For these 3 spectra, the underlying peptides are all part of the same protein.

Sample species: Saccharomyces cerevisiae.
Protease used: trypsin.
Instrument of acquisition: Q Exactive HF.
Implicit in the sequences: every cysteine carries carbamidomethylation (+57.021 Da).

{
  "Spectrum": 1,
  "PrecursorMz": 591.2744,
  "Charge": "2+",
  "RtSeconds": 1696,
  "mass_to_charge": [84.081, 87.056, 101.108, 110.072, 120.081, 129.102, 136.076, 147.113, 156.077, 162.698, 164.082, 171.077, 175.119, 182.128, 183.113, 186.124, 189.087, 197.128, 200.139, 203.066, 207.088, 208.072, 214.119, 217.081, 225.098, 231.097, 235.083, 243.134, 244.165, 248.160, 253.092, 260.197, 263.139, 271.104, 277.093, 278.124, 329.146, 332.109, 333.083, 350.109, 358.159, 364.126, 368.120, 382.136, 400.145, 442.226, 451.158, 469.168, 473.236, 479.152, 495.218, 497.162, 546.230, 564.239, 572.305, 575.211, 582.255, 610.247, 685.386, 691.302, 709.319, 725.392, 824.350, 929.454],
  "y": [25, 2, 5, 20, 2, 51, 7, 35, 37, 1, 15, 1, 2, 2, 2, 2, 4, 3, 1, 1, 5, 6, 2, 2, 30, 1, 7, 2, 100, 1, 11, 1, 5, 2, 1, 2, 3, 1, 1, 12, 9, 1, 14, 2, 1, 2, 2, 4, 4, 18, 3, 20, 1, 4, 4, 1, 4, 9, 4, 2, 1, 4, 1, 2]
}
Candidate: N(+0.98)HDEIVNDPK [99%]
Peak annotations: imm. K-NH3 84.081; imm. N 87.056; imm. K 101.108; imm. H 110.072; y1-H2O 129.102; y1 147.113; int. VN-CO 186.124; int. VN 214.119; a2 225.098; b2-H2O 235.083; int. EI 243.134; y2 244.165; b2 253.092; int. VND 329.146; b3-H2O 350.109; int. DEI 358.159; int. HDE-H2O 364.126; b3 368.120; int. HDE 382.136; int. IVND 442.226; a4 469.168; y4 473.236; b4-H2O 479.152; int. HDEI 495.218; b4 497.162; y5 572.305; a5 582.255; b5 610.247; y6 685.386; b6-H2O 691.302; b6 709.319; y8 929.454

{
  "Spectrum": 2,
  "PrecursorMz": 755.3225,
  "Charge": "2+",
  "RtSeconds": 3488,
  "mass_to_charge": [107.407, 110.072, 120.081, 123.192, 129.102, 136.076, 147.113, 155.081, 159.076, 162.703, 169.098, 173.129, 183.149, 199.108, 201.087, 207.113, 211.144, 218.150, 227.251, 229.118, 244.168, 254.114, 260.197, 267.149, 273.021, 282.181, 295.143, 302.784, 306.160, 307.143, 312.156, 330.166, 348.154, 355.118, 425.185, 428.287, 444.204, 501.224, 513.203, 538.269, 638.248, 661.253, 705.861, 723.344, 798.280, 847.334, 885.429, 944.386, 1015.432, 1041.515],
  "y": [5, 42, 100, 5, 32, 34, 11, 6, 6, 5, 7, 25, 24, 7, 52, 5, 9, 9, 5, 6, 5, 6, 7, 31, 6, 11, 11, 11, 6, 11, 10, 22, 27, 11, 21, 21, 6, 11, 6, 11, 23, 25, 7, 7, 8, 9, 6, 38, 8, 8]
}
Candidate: AEFFAPWCGHCK [99%]
Peak annotations: imm. H 110.072; imm. F 120.081; y1-H2O 129.102; y1 147.113; int. AP 169.098; b2 201.087; int. FF-CO 267.149; int. FF 295.143; y2 307.143; b3 348.154; int. CGH 355.118; y3 444.204; y4 501.224; int. PWCGH 638.248; y5 661.253; int. PWCGHC 798.280; y6 847.334; y7 944.386; y8 1015.432

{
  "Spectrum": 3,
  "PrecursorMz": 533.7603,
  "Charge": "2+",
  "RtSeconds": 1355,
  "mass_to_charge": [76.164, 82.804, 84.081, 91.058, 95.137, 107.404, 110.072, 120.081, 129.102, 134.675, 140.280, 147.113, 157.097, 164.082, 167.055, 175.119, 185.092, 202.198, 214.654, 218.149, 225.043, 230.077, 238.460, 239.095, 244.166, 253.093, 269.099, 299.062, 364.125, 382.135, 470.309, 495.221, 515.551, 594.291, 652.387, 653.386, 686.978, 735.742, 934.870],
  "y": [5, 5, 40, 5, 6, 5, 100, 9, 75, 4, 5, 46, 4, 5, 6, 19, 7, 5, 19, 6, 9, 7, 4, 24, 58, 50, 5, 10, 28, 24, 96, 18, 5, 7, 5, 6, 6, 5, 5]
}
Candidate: HDEIVNDPK [99%]
Peak annotations: imm. K-NH3 84.081; imm. H 110.072; y1-H2O 129.102; y1 147.113; int. ND 230.077; y2 244.166; b2 253.093; b3-H2O 364.125; b3 382.135; b4 495.221; b5 594.291

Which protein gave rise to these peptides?
Protein disulfide-isomerase (PDI1, P17967).

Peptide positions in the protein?
AEFFAPWCGHCK (54-65), NHDEIVNDPK (385-394), HDEIVNDPK (386-394).

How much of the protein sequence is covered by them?
22 out of 522 residues (4%).